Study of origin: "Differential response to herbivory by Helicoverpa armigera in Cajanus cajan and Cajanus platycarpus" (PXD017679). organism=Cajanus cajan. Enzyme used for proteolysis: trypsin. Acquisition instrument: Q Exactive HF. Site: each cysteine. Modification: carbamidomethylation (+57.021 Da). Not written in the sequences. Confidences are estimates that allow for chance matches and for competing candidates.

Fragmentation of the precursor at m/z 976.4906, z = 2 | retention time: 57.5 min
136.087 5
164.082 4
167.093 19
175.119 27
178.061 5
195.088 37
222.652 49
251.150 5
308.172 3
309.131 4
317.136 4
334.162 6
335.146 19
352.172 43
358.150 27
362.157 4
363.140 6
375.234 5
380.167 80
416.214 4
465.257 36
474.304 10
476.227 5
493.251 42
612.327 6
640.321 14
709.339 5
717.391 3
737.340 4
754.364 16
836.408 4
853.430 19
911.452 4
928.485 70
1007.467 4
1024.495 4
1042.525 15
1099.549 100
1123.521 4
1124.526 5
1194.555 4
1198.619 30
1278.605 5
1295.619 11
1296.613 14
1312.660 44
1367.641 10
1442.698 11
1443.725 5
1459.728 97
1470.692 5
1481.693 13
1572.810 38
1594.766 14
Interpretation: ANGHIFNVGNPNNEVTVR
Estimated confidence: 0.99
Formula: C83H130N28O27
Calculated monoisotopic mass: 1950.9660 Da
Precursor error: +0.3 ppm
Intensity explained: 79%
Precursor neutral mass: 1950.967 Da
Residues whose order the peaks leave open: A1-H4, P11-N12, N13-E14, T16-V17
Ion assignments: y1 = 175.119; y3 = 375.234; y4 = 474.304; y6 = 717.391; y8 = 928.485; y9 = 1042.525; y10 = 1099.549; y11 = 1198.619; y12 = 1312.660; y13 = 1459.728; y14 = 1572.810; b4 = 380.167; b5 = 493.251; b6 = 640.321; b7 = 754.364; b8 = 853.430; b10 = 1024.495; y8-17 = 911.452; y13-17 = 1442.698; b4-18 = 362.157; b4-17 = 363.140; b5-17 = 476.227; b7-17 = 737.340; b8-17 = 836.408; b10-17 = 1007.467; a4 = 352.172; a5 = 465.257; a6 = 612.327; internal-GH-28 = 167.093; internal-GH = 195.088; internal-HI = 251.150; internal-GHI = 308.172; internal-NGH = 309.131